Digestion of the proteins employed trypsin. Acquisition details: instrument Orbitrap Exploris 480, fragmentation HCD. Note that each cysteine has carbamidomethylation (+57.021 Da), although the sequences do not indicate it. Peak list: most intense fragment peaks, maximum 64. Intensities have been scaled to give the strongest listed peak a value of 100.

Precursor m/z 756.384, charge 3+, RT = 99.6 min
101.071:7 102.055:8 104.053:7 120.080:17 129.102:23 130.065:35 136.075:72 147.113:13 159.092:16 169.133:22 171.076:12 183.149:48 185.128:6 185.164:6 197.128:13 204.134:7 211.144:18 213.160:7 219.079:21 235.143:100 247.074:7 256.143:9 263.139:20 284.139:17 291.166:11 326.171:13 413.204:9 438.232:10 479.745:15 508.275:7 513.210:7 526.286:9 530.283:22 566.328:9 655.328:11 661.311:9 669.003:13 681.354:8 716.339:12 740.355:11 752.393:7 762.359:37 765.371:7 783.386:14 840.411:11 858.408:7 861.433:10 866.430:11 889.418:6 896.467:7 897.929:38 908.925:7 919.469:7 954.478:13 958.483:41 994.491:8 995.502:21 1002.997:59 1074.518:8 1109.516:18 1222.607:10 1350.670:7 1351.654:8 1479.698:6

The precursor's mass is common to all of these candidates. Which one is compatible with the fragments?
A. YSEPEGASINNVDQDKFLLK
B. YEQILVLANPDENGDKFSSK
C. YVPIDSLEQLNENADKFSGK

C, i.e. YVPIDSLEQLNENADKFSGK.

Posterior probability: 0.90
Peak assignments:
* 101.071 = immonium Q
* 102.055 = immonium E
* 120.080 = immonium F
* 129.102 = y1-H2O
* 136.075 = immonium Y
* 147.113 = y1
* 169.133 = internal-VP-CO
* 183.149 = internal-PI-CO
* 197.128 = internal-VP
* 204.134 = y2
* 211.144 = internal-PI
* 235.143 = a2
* 263.139 = b2
* 291.166 = y3
* 326.171 = internal-PID
* 413.204 = internal-PIDS
* 438.232 = y4
* 526.286 = internal-PIDSL
* 566.328 = y5
* 655.328 = internal-PIDSLE
* 669.003 = y18+++
* 681.354 = y6
* 740.355 = y13++
* 752.393 = y7
* 840.411 = y15++
* 866.430 = y8
* 889.418 = y16-NH3++
* 897.929 = y16++
* 954.478 = y17++
* 994.491 = y18-NH3++
* 1002.997 = y18++
* 1109.516 = y10
* 1222.607 = y11
* 1350.670 = y12
* 1479.698 = y13
Likely also present: DMPWNDGKDKNYNVPWTPVTADNVDK, 4+, precursor 755.60. Ions: b2 247.074, y6 661.311, y7 762.359, y8 861.433, y9 958.483